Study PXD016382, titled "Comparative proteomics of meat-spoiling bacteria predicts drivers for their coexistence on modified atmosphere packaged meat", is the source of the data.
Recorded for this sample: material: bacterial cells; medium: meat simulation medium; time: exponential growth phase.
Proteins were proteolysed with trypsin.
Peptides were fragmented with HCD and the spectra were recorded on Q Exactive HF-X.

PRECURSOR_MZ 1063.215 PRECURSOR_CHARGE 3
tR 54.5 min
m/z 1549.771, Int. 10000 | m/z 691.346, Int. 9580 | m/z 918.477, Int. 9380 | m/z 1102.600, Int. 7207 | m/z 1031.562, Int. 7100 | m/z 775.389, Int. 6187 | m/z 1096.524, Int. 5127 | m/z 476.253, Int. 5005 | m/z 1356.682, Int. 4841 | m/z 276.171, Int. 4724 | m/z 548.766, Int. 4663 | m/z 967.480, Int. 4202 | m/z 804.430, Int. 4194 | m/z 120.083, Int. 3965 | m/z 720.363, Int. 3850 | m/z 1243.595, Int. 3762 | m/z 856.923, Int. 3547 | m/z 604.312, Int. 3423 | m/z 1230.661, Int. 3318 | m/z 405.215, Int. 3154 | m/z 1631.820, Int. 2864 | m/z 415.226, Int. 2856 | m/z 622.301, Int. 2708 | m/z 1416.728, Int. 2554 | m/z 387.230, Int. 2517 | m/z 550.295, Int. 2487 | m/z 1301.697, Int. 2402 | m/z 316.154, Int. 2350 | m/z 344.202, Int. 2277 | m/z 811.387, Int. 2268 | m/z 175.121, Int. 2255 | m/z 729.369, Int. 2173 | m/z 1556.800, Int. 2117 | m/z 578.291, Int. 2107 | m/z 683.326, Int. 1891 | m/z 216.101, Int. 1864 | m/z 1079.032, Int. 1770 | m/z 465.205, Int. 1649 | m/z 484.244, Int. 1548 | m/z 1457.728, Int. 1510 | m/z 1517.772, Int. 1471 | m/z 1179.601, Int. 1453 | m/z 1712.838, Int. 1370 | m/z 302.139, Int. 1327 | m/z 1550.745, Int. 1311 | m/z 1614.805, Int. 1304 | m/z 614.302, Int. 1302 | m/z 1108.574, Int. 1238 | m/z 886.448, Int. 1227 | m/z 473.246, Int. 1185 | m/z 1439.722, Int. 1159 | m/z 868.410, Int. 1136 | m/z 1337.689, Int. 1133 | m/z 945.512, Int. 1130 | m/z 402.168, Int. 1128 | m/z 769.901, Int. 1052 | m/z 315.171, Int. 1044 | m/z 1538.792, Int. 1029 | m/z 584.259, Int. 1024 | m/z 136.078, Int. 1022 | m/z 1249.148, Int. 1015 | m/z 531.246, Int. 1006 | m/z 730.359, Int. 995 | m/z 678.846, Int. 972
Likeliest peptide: M(+15.99)IEHGVQGVEFITVNTDAQALNLSQAETR (99%)
PTMs: oxidation on M1
Intensity explained: 73%
Backbone bonds with an ion: 24 of 28
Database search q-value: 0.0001
Source protein: Cell division protein FtsZ (ftsZ, A0A1D2K4K9)
Protein positions: 30-58
Species: Brochothrix thermosphacta
Measured neutral mass: 3186.623 Da
Order not fixed by the main ion series: M1-G5
Peak annotations: y6+ (691.346); y8+ (918.477); y10+ (1102.600); y9+ (1031.562); b10+ (1096.524); y4+ (476.253); b12+ (1356.682); y2+ (276.171); b10++ (548.766); b9+ (967.480); y7+ (804.430); immonium F (120.083); b13-H2O++ (720.363); b11+ (1243.595); y5+ (604.312); y11+ (1230.661); y3+ (405.215); y15+ (1631.820); b11++ (622.301); y13+ (1416.728); y12+ (1301.697); b7+ (811.387); y1+ (175.121); b13++ (729.369); b14+ (1556.800); b6+ (683.326); internal NT (216.101); b20++ (1079.032); b9++ (484.244); b13+ (1457.728); y14+ (1517.772); b11-CH4SO+ (1179.601); internal AET (302.139); y15-NH3+ (1614.805); b16++ (886.448); b13-H2O+ (1439.722); b8+ (868.410); internal NTDA (402.168); b14-H2O++ (769.901); internal TVN (315.171); b14-H2O+ (1538.792); b5+ (584.259); b23++ (1249.148); b12++ (678.846)
Further peaks fit a co-eluting peptide: LSDVYPDGTAYNLTDDIVR, 2+, precursor 1064.03. Ions: b3+ (316.154); b4+ (415.226); b5+ (578.291); y8+ (945.512); y9+ (1108.574); y12+ (1337.689); y14+ (1549.771); y15+ (1712.838)